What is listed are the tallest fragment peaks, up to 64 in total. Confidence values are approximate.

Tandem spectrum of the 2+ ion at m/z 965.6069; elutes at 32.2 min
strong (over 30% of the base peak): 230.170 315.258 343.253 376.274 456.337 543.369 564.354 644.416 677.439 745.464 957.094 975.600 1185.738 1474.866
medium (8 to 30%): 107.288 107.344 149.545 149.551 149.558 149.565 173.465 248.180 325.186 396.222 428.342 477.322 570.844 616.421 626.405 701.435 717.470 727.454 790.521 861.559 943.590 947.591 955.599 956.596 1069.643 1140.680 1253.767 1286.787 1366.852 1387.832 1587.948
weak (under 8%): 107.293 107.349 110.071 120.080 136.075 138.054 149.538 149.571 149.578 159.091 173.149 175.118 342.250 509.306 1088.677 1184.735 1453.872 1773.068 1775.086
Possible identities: {"(tmt)-IISTTPINALISTK(tmt)": "very likely"}
Error: +4.0 ppm; Intensity explained: 81%; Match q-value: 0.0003; Precursor neutral mass: 1929.199 Da; Order not fixed by the main ion series: none
Identified fragments: tag ion = 230.170 | a1 = 315.258 | internal PIN = 325.186 | b1 = 343.253 | y1 = 376.274 | internal PINA = 396.222 | a2 = 428.342 | b2 = 456.337 | y2 = 477.322 | internal PINAL = 509.306 | b3 = 543.369 | y3 = 564.354 | a4 = 616.421 | b4-H2O = 626.405 | b4 = 644.416 | y4 = 677.439 | a5 = 717.470 | b5-H2O = 727.454 | b5 = 745.464 | y5 = 790.521 | y6 = 861.559 | b7 = 955.599 | parent-H2O++ = 956.596 | parent-NH3++ = 957.094 | y7 = 975.600 | b8 = 1069.643 | y8 = 1088.677 | b9 = 1140.680 | y9 = 1185.738 | b10 = 1253.767 | y10 = 1286.787 | b11 = 1366.852 | y11 = 1387.832 | b12 = 1453.872 | y12 = 1474.866 | y13 = 1587.948

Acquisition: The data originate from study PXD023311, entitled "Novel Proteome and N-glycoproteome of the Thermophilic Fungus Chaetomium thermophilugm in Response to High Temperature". The specimen is from Thermochaetoides thermophila. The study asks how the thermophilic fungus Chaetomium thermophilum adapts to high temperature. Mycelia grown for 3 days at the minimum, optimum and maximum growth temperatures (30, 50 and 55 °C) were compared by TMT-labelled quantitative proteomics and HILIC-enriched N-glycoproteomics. The sample: strain: CGMCC 3.17990; material: mycelium; medium: CCM medium; time: 3 days growth; temperature: 30, 50 and 55 °C mixed in one TMT set; fraction: 17. Digestion was done with trypsin. Fragmentation by HCD; spectra measured on Q Exactive Plus.